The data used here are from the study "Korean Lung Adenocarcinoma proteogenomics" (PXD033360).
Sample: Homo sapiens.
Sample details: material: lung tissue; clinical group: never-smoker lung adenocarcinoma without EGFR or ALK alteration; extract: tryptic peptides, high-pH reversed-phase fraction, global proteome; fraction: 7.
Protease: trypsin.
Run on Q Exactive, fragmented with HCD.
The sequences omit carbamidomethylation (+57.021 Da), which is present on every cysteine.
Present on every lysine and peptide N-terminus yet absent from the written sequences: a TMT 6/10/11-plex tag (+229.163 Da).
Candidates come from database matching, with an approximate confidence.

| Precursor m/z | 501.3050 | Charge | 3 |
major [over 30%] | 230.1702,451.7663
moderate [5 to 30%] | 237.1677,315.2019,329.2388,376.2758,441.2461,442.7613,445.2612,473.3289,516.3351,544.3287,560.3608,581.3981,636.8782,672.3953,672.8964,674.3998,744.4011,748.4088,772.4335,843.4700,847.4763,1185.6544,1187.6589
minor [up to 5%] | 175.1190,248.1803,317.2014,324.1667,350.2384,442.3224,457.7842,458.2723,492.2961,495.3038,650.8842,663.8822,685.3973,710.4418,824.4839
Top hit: VLRENTSPK (probable)
Modifications: only the fixed ones; Matched intensity: 27%; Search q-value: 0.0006; Measured neutral mass: 1500.893 Da; Stretches of unproven order: R3-T6
Marked peaks:
mz,ion
230.17,intact tag
237.17,y2++
329.24,b1
376.28,y1
442.32,b2
473.33,y2
495.30,prec-H2O+++
560.36,y3
581.40,b3-NH3
710.44,b4-NH3
824.48,b5-NH3